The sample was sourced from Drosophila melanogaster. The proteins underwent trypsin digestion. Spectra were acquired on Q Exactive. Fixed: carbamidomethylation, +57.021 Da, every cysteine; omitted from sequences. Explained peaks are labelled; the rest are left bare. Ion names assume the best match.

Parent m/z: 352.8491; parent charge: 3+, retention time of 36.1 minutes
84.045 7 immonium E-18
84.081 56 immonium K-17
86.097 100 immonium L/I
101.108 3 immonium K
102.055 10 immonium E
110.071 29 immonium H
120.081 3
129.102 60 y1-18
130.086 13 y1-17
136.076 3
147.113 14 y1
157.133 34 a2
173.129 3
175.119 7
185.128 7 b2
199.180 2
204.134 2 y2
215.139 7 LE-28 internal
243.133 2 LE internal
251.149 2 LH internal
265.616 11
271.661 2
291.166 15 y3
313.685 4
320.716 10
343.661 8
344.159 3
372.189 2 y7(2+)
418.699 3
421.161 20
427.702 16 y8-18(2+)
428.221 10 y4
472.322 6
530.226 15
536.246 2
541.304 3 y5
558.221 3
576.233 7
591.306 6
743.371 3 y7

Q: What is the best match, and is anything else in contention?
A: ALESDLHSGK
How sure: 0.99